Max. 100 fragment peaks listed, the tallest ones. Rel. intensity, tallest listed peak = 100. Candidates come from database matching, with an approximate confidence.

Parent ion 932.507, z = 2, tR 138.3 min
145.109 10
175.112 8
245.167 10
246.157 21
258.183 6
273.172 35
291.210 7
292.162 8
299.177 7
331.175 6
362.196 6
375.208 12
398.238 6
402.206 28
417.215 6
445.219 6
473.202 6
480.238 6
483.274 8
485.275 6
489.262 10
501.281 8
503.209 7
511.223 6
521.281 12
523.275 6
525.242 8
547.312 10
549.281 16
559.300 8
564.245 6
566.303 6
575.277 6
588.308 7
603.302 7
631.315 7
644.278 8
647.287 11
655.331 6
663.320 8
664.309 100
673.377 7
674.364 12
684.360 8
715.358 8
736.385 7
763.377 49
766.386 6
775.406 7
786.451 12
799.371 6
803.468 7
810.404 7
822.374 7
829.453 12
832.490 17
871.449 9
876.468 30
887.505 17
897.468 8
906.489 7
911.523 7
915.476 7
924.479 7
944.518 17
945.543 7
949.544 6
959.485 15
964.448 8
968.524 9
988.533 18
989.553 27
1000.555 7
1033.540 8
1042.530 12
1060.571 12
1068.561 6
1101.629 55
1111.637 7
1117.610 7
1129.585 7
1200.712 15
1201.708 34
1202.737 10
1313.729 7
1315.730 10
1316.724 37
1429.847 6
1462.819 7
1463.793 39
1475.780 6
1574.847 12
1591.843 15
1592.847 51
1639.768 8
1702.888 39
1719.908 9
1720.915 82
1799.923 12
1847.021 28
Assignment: [iTRAQ4plex]-QEFDVITTINALEAR, firm, 99%
Explained intensity: 36%
Cleavages seen: 11 of 14
Residues whose order the peaks leave open: N10-L12, A14-R15
Explained peaks: tag ion = 145.109, y2 = 246.157, b1 = 273.172, y3 = 375.208, b2 = 402.206, a3 = 521.281, b3 = 549.281, b4-NH3 = 647.287, b4 = 664.309, y6 = 673.377, b5 = 763.377, y7 = 786.451, b6 = 876.468, y8 = 887.505, b7-H2O = 959.485, y9 = 988.533, y10 = 1101.629, y11 = 1200.712, y12 = 1315.730, y13 = 1462.819, y14 = 1591.843

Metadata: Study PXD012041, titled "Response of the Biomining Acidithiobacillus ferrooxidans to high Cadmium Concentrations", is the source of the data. The sample material stems from Acidithiobacillus ferrooxidans ATCC 53993. Sample details: strain: ATCC 53993; material: cells; itraq mix: control (114), adapted to 100 mM CdSO4 (115), 60 min shock in 75 mM CdSO4 (116). Proteins were subjected to digestion with trypsin. Spectra from TripleTOF 5600.